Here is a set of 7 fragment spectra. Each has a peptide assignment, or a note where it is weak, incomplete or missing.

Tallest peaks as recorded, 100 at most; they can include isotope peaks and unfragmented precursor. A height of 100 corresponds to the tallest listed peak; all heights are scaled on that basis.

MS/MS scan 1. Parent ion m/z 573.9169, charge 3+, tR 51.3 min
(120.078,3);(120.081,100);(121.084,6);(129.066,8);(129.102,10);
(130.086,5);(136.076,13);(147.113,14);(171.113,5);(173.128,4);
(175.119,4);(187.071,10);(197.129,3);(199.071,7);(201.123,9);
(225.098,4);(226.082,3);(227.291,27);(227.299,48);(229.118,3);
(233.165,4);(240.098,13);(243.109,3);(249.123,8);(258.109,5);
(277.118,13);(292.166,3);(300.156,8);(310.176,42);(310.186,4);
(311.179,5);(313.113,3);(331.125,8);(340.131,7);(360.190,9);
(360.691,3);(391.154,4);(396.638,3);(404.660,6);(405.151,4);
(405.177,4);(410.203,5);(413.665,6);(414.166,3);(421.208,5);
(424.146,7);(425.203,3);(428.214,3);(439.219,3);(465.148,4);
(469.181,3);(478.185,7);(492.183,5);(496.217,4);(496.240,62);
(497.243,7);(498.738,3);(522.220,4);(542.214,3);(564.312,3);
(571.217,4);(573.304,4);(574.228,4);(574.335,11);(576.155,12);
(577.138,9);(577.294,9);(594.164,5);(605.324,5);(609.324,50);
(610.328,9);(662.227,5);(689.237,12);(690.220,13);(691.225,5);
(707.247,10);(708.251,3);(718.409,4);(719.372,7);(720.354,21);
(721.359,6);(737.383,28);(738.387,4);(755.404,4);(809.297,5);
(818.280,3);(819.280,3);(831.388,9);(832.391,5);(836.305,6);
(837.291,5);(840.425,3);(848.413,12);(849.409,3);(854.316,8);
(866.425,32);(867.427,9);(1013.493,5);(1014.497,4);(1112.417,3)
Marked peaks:
| m/z | ion |
|---|---|
| 147.113 | y1+ |
| 310.176 | y2+ |
| 439.219 | y3+ |
| 496.240 | y4+ |
| 609.324 | y5+ |
| 737.383 | y6+ |
| 866.425 | y7+ |
| 1013.493 | y8+ |
| 243.109 | b2+ |
| 594.164 | b4+ |
| 707.247 | b5+ |
| 854.316 | b6+ |
| 129.102 | y1-H2O+ |
| 130.086 | y1-NH3+ |
| 292.166 | y2-H2O+ |
| 421.208 | y3-H2O+ |
| 719.372 | y6-H2O+ |
| 720.354 | y6-NH3+ |
| 360.190 | y6-H2O++ |
| 848.413 | y7-H2O+ |
| 425.203 | y7-NH3++ |
| 498.738 | y8-NH3++ |
| 225.098 | b2-H2O+ |
| 226.082 | b2-NH3+ |
| 576.155 | b4-H2O+ |
| 577.138 | b4-NH3+ |
| 689.237 | b5-H2O+ |
| 690.220 | b5-NH3+ |
| 836.305 | b6-H2O+ |
| 837.291 | b6-NH3+ |
| 171.113 | LG internal |
| 187.071 | GE internal |
| 240.098 | EQ-H2O internal |
| 249.123 | FE-CO internal |
| 258.109 | EQ internal |
| 277.118 | FE internal |
| 300.156 | LGE internal |
| 405.177 | FEQ internal |
| 428.214 | EQLG internal |
| 465.148 | C(cys)EL internal |
| 120.081 | imm(F) |
| 136.076 | imm(Y) |
| 121.084 | imm(F) 13C |
| 311.179 | y2+ 13C |
| 360.691 | y6-H2O++ 13C |
| 497.243 | y4+ 13C |
| 610.328 | y5+ 13C |
| 691.225 | b5-NH3+ 13C |
| 708.251 | b5+ 13C |
| 721.359 | y6-NH3+ 13C |
| 738.387 | y6+ 13C |
| 867.427 | y7+ 13C |
| 1014.497 | y8+ 13C |
Leading candidate: QNC(cys)ELFEQLGEYK (90%)
Molecular formula: C73H110N18O26S2 | Mass error: +0.5 ppm | Source protein: Albumin (ALB, P02768) | Residues the ladder does not order: Q1-N2, C3-E4

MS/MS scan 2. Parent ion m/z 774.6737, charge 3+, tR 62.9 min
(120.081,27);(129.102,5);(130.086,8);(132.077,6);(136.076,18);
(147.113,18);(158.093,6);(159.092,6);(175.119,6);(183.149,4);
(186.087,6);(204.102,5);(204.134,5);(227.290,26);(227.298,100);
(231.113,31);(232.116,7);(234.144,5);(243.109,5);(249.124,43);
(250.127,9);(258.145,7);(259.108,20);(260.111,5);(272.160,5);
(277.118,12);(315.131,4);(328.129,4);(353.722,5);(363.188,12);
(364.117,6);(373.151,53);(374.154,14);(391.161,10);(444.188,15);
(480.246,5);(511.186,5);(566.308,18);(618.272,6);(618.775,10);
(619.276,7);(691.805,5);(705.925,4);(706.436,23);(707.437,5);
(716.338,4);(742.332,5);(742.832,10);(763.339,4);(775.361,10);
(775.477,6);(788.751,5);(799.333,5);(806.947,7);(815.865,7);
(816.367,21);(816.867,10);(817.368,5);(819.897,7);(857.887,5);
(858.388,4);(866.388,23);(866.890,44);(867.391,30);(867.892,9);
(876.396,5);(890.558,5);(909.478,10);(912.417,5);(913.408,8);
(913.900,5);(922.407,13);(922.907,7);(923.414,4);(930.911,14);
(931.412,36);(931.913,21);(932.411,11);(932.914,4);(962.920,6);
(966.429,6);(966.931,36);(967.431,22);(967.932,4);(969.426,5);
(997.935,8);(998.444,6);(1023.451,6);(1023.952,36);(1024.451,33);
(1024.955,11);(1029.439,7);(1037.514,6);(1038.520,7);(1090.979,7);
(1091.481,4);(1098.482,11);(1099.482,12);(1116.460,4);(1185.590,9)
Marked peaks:
| m/z | ion |
|---|---|
| 147.113 | y1+ |
| 363.188 | y3+ |
| 799.333 | y6+ |
| 912.417 | y7+ |
| 1098.482 | y9+ |
| 618.272 | y10++ |
| 691.805 | y11++ |
| 742.332 | y12++ |
| 815.865 | y13++ |
| 866.388 | y14++ |
| 930.911 | y15++ |
| 966.429 | y16++ |
| 1023.451 | y17++ |
| 277.118 | b2+ |
| 391.161 | b3+ |
| 129.102 | y1-H2O+ |
| 130.086 | y1-NH3+ |
| 258.145 | y2-H2O+ |
| 259.108 | b2-H2O+ |
| 373.151 | b3-H2O+ |
| 444.188 | b4-H2O+ |
| 249.124 | a2+ |
| 315.131 | NAE internal |
| 120.081 | imm(F) |
| 250.127 | a2+ 13C |
| 260.111 | b2-H2O+ 13C |
| 374.154 | b3-H2O+ 13C |
| 866.890 | y14++ 13C |
| 867.391 | y14++ 13C2 |
| 867.892 | y14++ 13C3 |
| 1099.482 | y9+ 13C |
Leading candidate: EFNAETFTFHADIC(cys)TLSEK (85%)
Molecular formula: C101H148N24O35S2 | Mass error: +0.5 ppm | Source protein: Albumin (ALB, P02768) | Residues the ladder does not order: E1-F2, A11-D12, C14-L16, S17-E18

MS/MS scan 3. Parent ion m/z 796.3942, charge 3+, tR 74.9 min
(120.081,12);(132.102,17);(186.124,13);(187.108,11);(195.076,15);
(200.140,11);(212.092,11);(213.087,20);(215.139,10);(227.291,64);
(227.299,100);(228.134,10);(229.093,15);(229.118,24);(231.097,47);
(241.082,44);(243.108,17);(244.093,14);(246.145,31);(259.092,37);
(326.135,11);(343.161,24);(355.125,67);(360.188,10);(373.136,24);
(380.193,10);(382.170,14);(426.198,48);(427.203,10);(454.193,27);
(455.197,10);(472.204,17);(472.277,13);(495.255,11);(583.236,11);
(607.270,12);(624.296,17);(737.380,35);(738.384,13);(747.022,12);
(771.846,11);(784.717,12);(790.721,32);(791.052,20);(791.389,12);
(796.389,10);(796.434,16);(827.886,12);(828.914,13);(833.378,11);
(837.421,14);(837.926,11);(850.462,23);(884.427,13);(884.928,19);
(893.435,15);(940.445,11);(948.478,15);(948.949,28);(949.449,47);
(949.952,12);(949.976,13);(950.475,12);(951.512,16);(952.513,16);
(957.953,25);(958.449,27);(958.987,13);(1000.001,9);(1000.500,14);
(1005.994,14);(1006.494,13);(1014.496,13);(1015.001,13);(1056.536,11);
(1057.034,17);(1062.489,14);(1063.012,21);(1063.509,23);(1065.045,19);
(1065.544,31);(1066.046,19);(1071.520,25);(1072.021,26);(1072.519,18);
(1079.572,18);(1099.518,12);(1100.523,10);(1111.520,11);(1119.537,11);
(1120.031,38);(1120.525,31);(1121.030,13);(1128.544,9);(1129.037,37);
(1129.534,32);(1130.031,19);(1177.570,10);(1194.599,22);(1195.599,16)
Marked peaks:
| m/z | ion |
|---|---|
| 132.102 | y1+ |
| 246.145 | y2+ |
| 360.188 | y3+ |
| 624.296 | y5+ |
| 737.380 | y6+ |
| 850.462 | y7+ |
| 951.512 | y8+ |
| 1079.572 | y9+ |
| 1194.599 | y10+ |
| 837.421 | y14++ |
| 1065.045 | y18++ |
| 259.092 | b2+ |
| 373.136 | b3+ |
| 472.204 | b4+ |
| 426.198 | b7++ |
| 957.953 | b16++ |
| 1014.496 | b17++ |
| 1071.520 | b18++ |
| 1128.544 | b19++ |
| 228.134 | y2-H2O+ |
| 229.118 | y2-NH3+ |
| 343.161 | y3-NH3+ |
| 607.270 | y5-NH3+ |
| 1177.570 | y10-NH3+ |
| 828.914 | y14-NH3++ |
| 949.976 | y16-NH3++ |
| 1056.536 | y18-NH3++ |
| 241.082 | b2-H2O+ |
| 355.125 | b3-H2O+ |
| 454.193 | b4-H2O+ |
| 583.236 | b5-H2O+ |
| 833.378 | b7-H2O+ |
| 1062.489 | b9-H2O+ |
| 948.949 | b16-H2O++ |
| 949.449 | b16-NH3++ |
| 1005.994 | b17-NH3++ |
| 1063.012 | b18-NH3++ |
| 1119.537 | b19-H2O++ |
| 1120.031 | b19-NH3++ |
| 231.097 | a2+ |
| 790.721 | parent-NH3+++ |
| 796.389 | parent+++ |
| 215.139 | TL internal |
| 229.093 | NN internal |
| 244.093 | EN internal |
| 380.193 | EIH internal |
| 455.197 | b4-H2O+ 13C |
| 738.384 | y6+ 13C |
| 791.052 | parent-NH3+++ 13C |
| 791.389 | parent-NH3+++ 13C2 |
| 837.926 | y14++ 13C |
| 949.952 | b16-NH3++ 13C |
| 950.475 | y16-NH3++ 13C |
| 952.513 | y8+ 13C |
| 958.449 | b16++ 13C |
| 1006.494 | b17-NH3++ 13C |
| 1015.001 | b17++ 13C |
| 1057.034 | y18-NH3++ 13C |
| 1063.509 | b18-NH3++ 13C |
| 1065.544 | y18++ 13C |
| 1066.046 | y18++ 13C2 |
| 1072.021 | b18++ 13C |
| 1072.519 | b18++ 13C2 |
| 1120.525 | b19-NH3++ 13C |
| 1121.030 | b19-NH3++ 13C2 |
| 1195.599 | y10+ 13C |
Leading candidate: EENVEIHQTLDQTLLELNNL with a sodium ion in place of a proton (+21.982 Da); the site is not settled (90%)

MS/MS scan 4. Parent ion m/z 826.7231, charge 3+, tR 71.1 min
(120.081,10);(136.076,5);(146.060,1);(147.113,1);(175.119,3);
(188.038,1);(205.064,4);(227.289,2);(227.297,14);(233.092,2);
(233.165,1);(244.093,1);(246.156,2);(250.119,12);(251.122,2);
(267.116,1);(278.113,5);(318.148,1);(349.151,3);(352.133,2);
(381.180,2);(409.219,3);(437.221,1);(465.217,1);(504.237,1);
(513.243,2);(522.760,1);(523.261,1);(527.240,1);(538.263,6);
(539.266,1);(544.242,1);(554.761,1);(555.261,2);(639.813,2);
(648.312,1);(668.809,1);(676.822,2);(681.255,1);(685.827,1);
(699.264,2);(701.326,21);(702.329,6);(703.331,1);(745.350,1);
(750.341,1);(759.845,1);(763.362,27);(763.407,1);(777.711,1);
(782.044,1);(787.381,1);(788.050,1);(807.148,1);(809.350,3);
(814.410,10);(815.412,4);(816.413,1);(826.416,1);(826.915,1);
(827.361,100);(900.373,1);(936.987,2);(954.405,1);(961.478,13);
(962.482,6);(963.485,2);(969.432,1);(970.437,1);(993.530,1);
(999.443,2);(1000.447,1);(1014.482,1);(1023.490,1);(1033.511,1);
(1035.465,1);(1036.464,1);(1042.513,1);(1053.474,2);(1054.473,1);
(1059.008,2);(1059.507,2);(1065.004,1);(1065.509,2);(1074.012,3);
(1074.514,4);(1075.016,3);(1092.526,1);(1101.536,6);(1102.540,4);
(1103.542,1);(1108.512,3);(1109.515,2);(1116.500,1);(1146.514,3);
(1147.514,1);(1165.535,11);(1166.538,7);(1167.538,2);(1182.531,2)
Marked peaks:
| m/z | ion |
|---|---|
| 175.119 | y1+ |
| 246.156 | y2+ |
| 409.219 | y3+ |
| 538.263 | y4+ |
| 701.326 | y5+ |
| 814.410 | y6+ |
| 961.478 | y7+ |
| 1108.512 | y8+ |
| 554.761 | y8++ |
| 1165.535 | y9+ |
| 639.813 | y10++ |
| 1065.509 | y16++ |
| 278.113 | b2+ |
| 349.151 | b3+ |
| 954.405 | b7+ |
| 1053.474 | b8+ |
| 527.240 | b8++ |
| 685.827 | b11++ |
| 522.760 | y8-CH4SO++ |
| 1101.536 | y9-CH4SO+ |
| 1033.511 | y16-CH4SO++ |
| 1182.531 | b9-H2O+ |
| 648.312 | b10-H2O++ |
| 676.822 | b11-H2O++ |
| 750.341 | b12-H2O++ |
| 250.119 | a2+ |
| 205.064 | GM(ox) internal |
| 318.148 | LGM(ox) internal |
| 352.133 | GM(ox)F internal |
| 465.217 | FLGM(ox) internal |
| 120.081 | imm(F) |
| 136.076 | imm(Y) |
| 251.122 | a2+ 13C |
| 523.261 | y8-CH4SO++ 13C |
| 539.266 | y4+ 13C |
| 702.329 | y5+ 13C |
| 703.331 | y5+ 13C2 |
| 815.412 | y6+ 13C |
| 816.413 | y6+ 13C2 |
| 962.482 | y7+ 13C |
| 963.485 | y7+ 13C2 |
| 1054.473 | b8+ 13C |
| 1102.540 | y9-CH4SO+ 13C |
| 1103.542 | y9-CH4SO+ 13C2 |
| 1109.515 | y8+ 13C |
| 1166.538 | y9+ 13C |
| 1167.538 | y9+ 13C2 |
Leading candidate: NYAEAK(hex)DVFLGM(ox)FLYEYAR (85%)
Molecular formula: C114H164N24O36S | Mass error: +0.6 ppm | Source protein: Albumin (ALB, P02768) | Residues the ladder does not order: N1-Y2, E4-D7

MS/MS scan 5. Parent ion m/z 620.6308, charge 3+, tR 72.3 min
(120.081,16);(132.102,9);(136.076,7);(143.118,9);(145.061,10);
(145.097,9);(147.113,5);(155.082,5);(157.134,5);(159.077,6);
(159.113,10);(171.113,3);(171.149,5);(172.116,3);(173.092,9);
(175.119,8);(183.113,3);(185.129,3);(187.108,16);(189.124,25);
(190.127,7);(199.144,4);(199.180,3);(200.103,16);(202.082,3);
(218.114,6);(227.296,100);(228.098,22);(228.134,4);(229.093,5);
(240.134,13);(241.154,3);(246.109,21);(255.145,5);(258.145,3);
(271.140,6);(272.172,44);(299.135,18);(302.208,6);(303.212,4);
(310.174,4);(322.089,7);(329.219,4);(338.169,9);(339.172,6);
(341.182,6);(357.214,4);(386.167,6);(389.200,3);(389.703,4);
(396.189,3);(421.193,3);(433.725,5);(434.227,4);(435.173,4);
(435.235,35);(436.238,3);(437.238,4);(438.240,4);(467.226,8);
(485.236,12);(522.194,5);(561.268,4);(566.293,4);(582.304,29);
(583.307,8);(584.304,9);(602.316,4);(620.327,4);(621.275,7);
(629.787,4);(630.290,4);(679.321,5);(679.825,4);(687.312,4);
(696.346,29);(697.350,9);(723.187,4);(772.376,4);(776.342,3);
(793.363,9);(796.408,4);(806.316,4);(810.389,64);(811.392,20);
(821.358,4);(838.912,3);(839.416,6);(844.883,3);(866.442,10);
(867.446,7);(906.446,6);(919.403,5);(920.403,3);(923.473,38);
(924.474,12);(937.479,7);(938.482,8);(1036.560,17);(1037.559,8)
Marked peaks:
| m/z | ion |
|---|---|
| 175.119 | y1+ |
| 272.172 | y2+ |
| 435.235 | y3+ |
| 582.304 | y4+ |
| 696.346 | y5+ |
| 810.389 | y6+ |
| 923.473 | y7+ |
| 1036.560 | y8+ |
| 629.787 | y9++ |
| 679.321 | y10++ |
| 772.376 | y12++ |
| 145.061 | b2+ |
| 246.109 | b3+ |
| 602.316 | b7+ |
| 255.145 | y2-NH3+ |
| 793.363 | y6-NH3+ |
| 906.446 | y7-NH3+ |
| 228.098 | b3-H2O+ |
| 299.135 | b4-H2O+ |
| 386.167 | b5-H2O+ |
| 485.236 | b6-H2O+ |
| 584.304 | b7-H2O+ |
| 806.316 | b8-H2O+ |
| 919.403 | b9-H2O+ |
| 218.114 | a3+ |
| 145.097 | TA-CO internal |
| 155.082 | TA-H2O internal |
| 159.077 | GT internal |
| 159.113 | SV-CO internal |
| 171.149 | VV-CO internal |
| 173.092 | TA internal |
| 187.108 | SV internal |
| 199.144 | VV internal |
| 228.134 | LN internal |
| 229.093 | NN internal |
| 240.134 | ASV-H2O internal |
| 258.145 | ASV internal |
| 322.089 | VC(cys) internal |
| 357.214 | ASVV internal |
| 435.173 | VC(cys)L internal |
| 120.081 | imm(F) |
| 136.076 | imm(Y) |
| 436.238 | y3+ 13C |
| 583.307 | y4+ 13C |
| 630.290 | y9++ 13C |
| 679.825 | y10++ 13C |
| 697.350 | y5+ 13C |
| 811.392 | y6+ 13C |
| 920.403 | b9-H2O+ 13C |
| 924.474 | y7+ 13C |
| 1037.559 | y8+ 13C |
Leading candidate: SGTASVVC(cys)LLNNFYPR (90%)
Molecular formula: C80H126N22O25S2 | Mass error: -0.0 ppm | Residues the ladder does not order: S1-G2, S5-V6

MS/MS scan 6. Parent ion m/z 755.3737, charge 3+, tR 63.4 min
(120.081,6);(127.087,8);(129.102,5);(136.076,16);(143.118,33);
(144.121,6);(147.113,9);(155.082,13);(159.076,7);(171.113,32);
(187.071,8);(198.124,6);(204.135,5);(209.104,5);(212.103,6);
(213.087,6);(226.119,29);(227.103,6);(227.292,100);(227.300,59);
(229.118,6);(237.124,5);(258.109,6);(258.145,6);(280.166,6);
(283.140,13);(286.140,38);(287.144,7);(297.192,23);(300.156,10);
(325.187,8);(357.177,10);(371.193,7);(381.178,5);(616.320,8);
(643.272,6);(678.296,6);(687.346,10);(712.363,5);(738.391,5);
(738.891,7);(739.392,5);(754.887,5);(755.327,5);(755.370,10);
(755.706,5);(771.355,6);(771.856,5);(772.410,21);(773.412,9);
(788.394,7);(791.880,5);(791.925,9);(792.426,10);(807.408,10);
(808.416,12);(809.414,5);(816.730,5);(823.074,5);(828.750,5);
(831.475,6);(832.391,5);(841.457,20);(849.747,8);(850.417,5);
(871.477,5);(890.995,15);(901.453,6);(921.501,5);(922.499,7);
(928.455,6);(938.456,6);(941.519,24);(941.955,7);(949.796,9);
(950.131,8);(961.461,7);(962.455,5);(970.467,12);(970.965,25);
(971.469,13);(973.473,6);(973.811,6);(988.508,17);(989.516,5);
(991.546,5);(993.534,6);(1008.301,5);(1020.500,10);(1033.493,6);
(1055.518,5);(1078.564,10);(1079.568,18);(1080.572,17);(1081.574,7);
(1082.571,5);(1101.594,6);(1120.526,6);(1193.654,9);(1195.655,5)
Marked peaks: none
Leading candidate: no peptide assigned

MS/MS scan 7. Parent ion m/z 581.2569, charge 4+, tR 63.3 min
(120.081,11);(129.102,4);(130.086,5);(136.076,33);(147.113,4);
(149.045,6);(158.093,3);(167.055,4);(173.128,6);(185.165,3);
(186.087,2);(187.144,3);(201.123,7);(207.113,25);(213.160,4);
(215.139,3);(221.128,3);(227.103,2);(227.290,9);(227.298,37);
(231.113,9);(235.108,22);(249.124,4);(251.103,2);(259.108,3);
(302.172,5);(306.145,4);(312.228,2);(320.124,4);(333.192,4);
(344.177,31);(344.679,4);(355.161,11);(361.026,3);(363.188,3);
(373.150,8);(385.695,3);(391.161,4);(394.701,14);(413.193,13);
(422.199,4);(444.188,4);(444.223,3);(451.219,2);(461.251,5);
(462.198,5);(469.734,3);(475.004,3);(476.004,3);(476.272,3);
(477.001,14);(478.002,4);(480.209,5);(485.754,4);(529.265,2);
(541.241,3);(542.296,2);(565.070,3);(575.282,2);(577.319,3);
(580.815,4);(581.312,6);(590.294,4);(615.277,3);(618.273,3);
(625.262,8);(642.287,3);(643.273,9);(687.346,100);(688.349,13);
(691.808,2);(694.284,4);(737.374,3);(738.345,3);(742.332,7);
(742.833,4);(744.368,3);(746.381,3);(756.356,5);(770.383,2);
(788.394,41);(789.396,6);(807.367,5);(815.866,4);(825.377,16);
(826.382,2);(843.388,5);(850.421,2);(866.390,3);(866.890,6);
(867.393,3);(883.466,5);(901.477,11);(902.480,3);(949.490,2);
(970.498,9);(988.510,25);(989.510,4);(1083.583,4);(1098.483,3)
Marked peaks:
| m/z | ion |
|---|---|
| 147.113 | y1+ |
| 363.188 | y3+ |
| 476.272 | y4+ |
| 577.319 | y5+ |
| 1098.483 | y9+ |
| 618.273 | y10++ |
| 691.808 | y11++ |
| 742.332 | y12++ |
| 815.866 | y13++ |
| 866.390 | y14++ |
| 391.161 | b3+ |
| 462.198 | b4+ |
| 129.102 | y1-H2O+ |
| 130.086 | y1-NH3+ |
| 259.108 | b2-H2O+ |
| 373.150 | b3-H2O+ |
| 444.188 | b4-H2O+ |
| 249.124 | a2+ |
| 120.081 | imm(F) |
| 742.833 | y12++ 13C |
| 866.890 | y14++ 13C |
| 867.393 | y14++ 13C2 |
Leading candidate: EFNAETFTFHADIC(cys)TLSEK (40%)

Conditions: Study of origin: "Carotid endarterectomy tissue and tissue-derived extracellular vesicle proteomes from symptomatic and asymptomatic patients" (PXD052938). The sample originates from Homo sapiens. Enzymatic digestion was performed using trypsin. Instrument and fragmentation method: Orbitrap Exploris 480, HCD.